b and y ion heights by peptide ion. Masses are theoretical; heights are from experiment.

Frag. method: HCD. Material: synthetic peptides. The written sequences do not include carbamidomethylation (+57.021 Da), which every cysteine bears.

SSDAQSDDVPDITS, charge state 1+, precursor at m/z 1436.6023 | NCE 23
489.194 ... 4.0 = b5, 532.261 ... 35.0 = y5, 576.226 ... 2.0 = b6
631.330 ... 8.0 = y6, 691.253 ... 4.0 = b7, 746.357 ... 2.0 = y7
806.280 ... 12.0 = b8, 861.384 ... 2.0 = y8, 905.348 ... 100.0 = b9
948.416 ... 5.0 = y9, 1002.401 ... 2.0 = b10, 1076.474 ... 2.0 = y10
1117.428 ... 5.0 = b11, 1147.511 ... 2.0 = y11, 1230.512 ... 30.0 = b12
1331.560 ... 12.0 = b13

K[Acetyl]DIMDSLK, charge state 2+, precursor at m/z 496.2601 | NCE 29
147.113 ... 29.0 = y1, 260.197 ... 9.0 = y2, 286.140 ... 77.0 = b2
347.229 ... 32.0 = y3, 399.224 ... 38.0 = b3, 462.256 ... 26.0 = y4
530.264 ... 4.0 = b4, 593.296 ... 66.0 = y5, 645.291 ... 8.0 = b5
706.380 ... 97.0 = y6, 732.323 ... 6.0 = b6, 821.407 ... 100.0 = y7

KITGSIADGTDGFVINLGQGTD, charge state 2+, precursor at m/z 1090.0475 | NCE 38
134.045 ... 26.1 = y1, 235.092 ... 71.7 = y2, 242.186 ... 23.9 = b2
292.114 ... 47.8 = y3, 343.234 ... 34.8 = b3, 400.255 ... 17.4 = b4
420.173 ... 39.1 = y4, 477.194 ... 39.1 = y5, 487.287 ... 37.0 = b5
558.780 ... 26.1 = b12^2, 590.278 ... 43.5 = y6, 600.372 ... 69.6 = b6
671.409 ... 67.4 = b7, 704.321 ... 10.9 = y7, 786.436 ... 95.6 = b8
843.457 ... 21.7 = b9, 944.505 ... 23.9 = b10, 1059.532 ... 41.3 = b11
1116.553 ... 80.4 = b12, 1263.622 ... 100.0 = b13, 1362.690 ... 45.7 = b14